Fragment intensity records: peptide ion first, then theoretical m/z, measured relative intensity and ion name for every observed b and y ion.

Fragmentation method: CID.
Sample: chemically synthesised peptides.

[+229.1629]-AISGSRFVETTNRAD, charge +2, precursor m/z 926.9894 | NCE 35
301.207; 9 = b1 | 414.291; 9 = b2 | 501.323; 4 = b3 | 558.345; 4 = b4 | 677.321; 39 = y6 | 689.880; 4 = b11^2 | 720.347; 4 = y13^2 | 746.901; 9 = b12^2 |
776.889; 4 = y14^2 | 801.478; 13 = b6 | 806.364; 9 = y7 | 824.952; 100 = b13^2 | 860.471; 78 = b14^2 | 905.432; 43 = y8 | 948.546; 4 = b7 | 1047.615; 9 = b8 |
1052.501; 13 = y9 | 1176.657; 52 = b9 | 1492.796; 9 = b12

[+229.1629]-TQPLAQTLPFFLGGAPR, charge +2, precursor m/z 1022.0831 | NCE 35
331.218; 8 = b1 | 400.230; 1 = y4 | 457.252; 6 = y5 | 459.276; 35 = b2 | 556.329; 4 = b3 | 570.336; 5 = y6 | 669.413; 21 = b4 | 717.404; 6 = y7 |
740.450; 22 = b5 | 864.473; 3 = y8 | 868.509; 21 = b6 | 961.525; 79 = y9 | 969.557; 19 = b7 | 1074.609; 23 = y10 | 1082.641; 38 = b8 | 1175.657; 35 = y11 |
1303.716; 28 = y12 | 1326.762; 4 = b10 | 1374.753; 34 = y13 | 1473.830; 4 = b11 | 1487.837; 7 = y14 | 1584.890; 100 = y15 | 1586.914; 12 = b12 | 1643.936; 1 = b13 |
1700.957; 2 = b14 | 1712.948; 10 = y16 | 1771.994; 5 = b15 | 1869.047; 2 = b16

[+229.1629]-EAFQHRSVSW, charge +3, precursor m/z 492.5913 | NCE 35
205.097; 26 = y1 | 292.129; 26 = y2 | 359.213; 5 = b1 | 386.198; 28 = y6^2 | 391.198; 78 = y3 | 421.722; 6 = b5^2 | 430.250; 37 = b2 | 450.228; 1 = y7^2 |
478.230; 14 = y4 | 499.772; 8 = b6^2 | 543.288; 20 = b7^2 | 559.281; 4 = y9^2 | 577.318; 18 = b3 | 592.822; 100 = b8^2 | 634.331; 13 = y5 | 636.338; 73 = b9^2 |
705.377; 12 = b4 | 771.390; 17 = y6 | 899.448; 2 = y7

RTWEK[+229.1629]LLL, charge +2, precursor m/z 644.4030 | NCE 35
358.270; 3 = y3 | 444.235; 3 = b3 | 465.772; 53 = b5^2 | 515.829; 6 = y6^2 | 522.314; 2 = b6^2 | 566.352; 31 = y7^2 | 573.278; 9 = b4 | 578.856; 100 = b7^2 |
715.528; 4 = y4 | 930.536; 18 = b5 | 1043.620; 1 = b6 | 1131.698; 7 = y7

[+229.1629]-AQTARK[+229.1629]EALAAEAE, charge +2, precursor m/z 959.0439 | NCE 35
301.207; 3 = b1 | 429.266; 4 = b2 | 530.314; 2 = b3 | 601.351; 3 = b4 | 622.380; 21 = b7^2 | 657.898; 14 = b8^2 | 658.872; 8 = y10^2 | 674.336; 2 = y7 |
694.391; 2 = y11^2 | 714.440; 35 = b9^2 | 744.915; 6 = y12^2 | 749.959; 32 = b10^2 | 757.452; 5 = b5 | 785.477; 46 = b11^2 | 803.378; 3 = y8 | 808.944; 6 = y13^2 |
849.999; 100 = b12^2 | 885.517; 59 = b13^2 | 1114.710; 2 = b6 | 1160.636; 3 = y9 | 1243.752; 3 = b7 | 1314.789; 2 = b8 | 1316.737; 1 = y10 | 1387.774; 1 = y11 |
1427.873; 2 = b9 | 1488.822; 1 = y12 | 1498.911; 2 = b10

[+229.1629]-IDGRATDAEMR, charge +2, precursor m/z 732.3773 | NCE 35
306.159; 53 = y2 | 343.254; 2 = b1 | 458.281; 42 = b2 | 479.761; 9 = b7^2 | 503.740; 38 = y9^2 | 506.239; 100 = y4 | 561.254; 9 = y10^2 | 579.801; 4 = b9^2 |
621.266; 2 = y5 | 645.321; 9 = b10^2 | 671.404; 4 = b4 | 793.351; 4 = y7 | 958.516; 83 = b7 | 1006.473; 23 = y9 | 1121.500; 2 = y10 | 1158.595; 47 = b9 |
1289.636; 11 = b10

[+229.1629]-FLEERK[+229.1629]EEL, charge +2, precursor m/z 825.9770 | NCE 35
377.239; 10 = b1 | 452.277; 6 = y5^2 | 490.323; 8 = b2 | 516.798; 9 = y6^2 | 581.319; 1 = y7^2 | 619.365; 31 = b3 | 631.387; 11 = b6^2 | 637.861; 4 = y8^2 |
695.908; 68 = b7^2 | 747.445; 46 = y4 | 748.408; 53 = b4 | 760.430; 100 = b8^2 | 903.546; 25 = y5 | 904.509; 19 = b5 | 1032.589; 25 = y6 | 1161.631; 6 = y7 |
1274.715; 7 = y8

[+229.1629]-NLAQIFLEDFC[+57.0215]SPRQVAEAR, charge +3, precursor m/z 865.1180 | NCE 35
246.156; 6 = y2 | 344.213; 10 = b1 | 375.199; 1 = y3 | 446.236; 3 = y4 | 457.297; 10 = b2 | 463.762; 3 = y8^2 | 507.278; 2 = y9^2 | 528.334; 11 = b3 |
545.304; 4 = y5 | 587.293; 2 = y10^2 | 656.393; 27 = b4 | 660.828; 100 = y11^2 | 673.363; 4 = y6 | 718.341; 18 = y12^2 | 769.477; 27 = b5 | 782.862; 3 = y13^2 |
829.464; 5 = y7 | 839.404; 5 = y14^2 | 912.939; 12 = y15^2 | 916.545; 15 = b6 | 926.517; 1 = y8 | 960.996; 3 = b14^2 | 969.481; 9 = y16^2 | 1025.025; 6 = b15^2 |
1029.629; 7 = b7 | 1033.510; 9 = y17^2 | 1069.028; 22 = y18^2 | 1074.559; 4 = b16^2 | 1110.078; 12 = b17^2 | 1125.570; 13 = y19^2 | 1158.672; 11 = b8 | 1173.579; 2 = y10 |
1174.599; 87 = b18^2 | 1210.118; 14 = b19^2 | 1273.699; 26 = b9 | 1320.648; 3 = y11 | 1420.767; 2 = b10 | 1580.798; 3 = b11 | 1667.830; 1 = b12

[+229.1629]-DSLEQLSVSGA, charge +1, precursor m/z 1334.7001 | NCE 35
432.229; 9 = b2 | 545.313; 15 = b3 | 674.356; 52 = b4 | 802.414; 100 = b5 | 915.498; 98 = b6 | 990.510; 2 = y10 | 1002.531; 84 = b7 | 1101.599; 50 = b8 |
1188.631; 67 = b9 | 1245.652; 21 = b10

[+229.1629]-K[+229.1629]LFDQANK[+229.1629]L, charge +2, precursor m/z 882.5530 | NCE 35
481.807; 2 = b4^2 | 489.360; 6 = y2 | 587.428; 23 = b1 | 603.403; 9 = y3 | 638.377; 2 = b7^2 | 674.440; 7 = y4 | 700.512; 9 = b2 | 802.498; 84 = y5 |
817.006; 51 = b8^2 | 847.581; 9 = b3 | 917.525; 9 = y6 | 962.608; 100 = b4 | 1064.594; 12 = y7 | 1090.666; 6 = b5 | 1161.703; 6 = b6 | 1177.678; 20 = y8 |
1275.746; 7 = b7

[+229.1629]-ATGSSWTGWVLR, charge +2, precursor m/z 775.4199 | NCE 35
288.203; 5 = y2 | 301.207; 41 = b1 | 387.271; 7 = y3 | 402.255; 23 = b2 | 459.276; 14 = b3 | 546.308; 24 = b4 | 573.351; 18 = y4 | 625.320; 3 = y11^2 |
630.372; 19 = y5 | 633.341; 25 = b5 | 731.420; 28 = y6 | 819.420; 31 = b6 | 917.499; 24 = y7 | 920.468; 33 = b7 | 977.489; 73 = b8 | 1004.531; 29 = y8 |
1091.563; 21 = y9 | 1148.585; 53 = y10 | 1163.568; 44 = b9 | 1249.632; 100 = y11 | 1262.637; 46 = b10 | 1375.721; 49 = b11

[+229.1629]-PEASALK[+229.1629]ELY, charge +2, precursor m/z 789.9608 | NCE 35
456.266; 23 = b2 | 527.303; 9 = b3 | 578.361; 21 = b7^2 | 614.335; 9 = b4 | 626.853; 1 = y9^2 | 642.882; 100 = b8^2 | 685.372; 36 = b5 | 699.424; 94 = b9^2 |
798.456; 6 = b6 | 894.550; 9 = y5 | 965.587; 8 = y6 | 1052.619; 14 = y7 | 1123.656; 18 = y8 | 1252.699; 2 = y9

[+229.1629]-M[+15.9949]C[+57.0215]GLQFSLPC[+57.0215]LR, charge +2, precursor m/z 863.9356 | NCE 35
545.286; 100 = y4 | 835.400; 50 = b5 | 892.471; 50 = y7 | 1182.585; 50 = b8

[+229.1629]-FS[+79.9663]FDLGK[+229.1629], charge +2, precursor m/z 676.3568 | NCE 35
376.276; 14 = y1 | 377.239; 19 = b1 | 433.297; 29 = y2 | 544.237; 14 = b2 | 546.381; 100 = y3 | 661.408; 27 = y4 | 691.305; 2 = b3 | 806.332; 49 = b4 |
808.477; 72 = y5 | 919.416; 14 = b5 | 975.475; 8 = y6 | 976.438; 6 = b6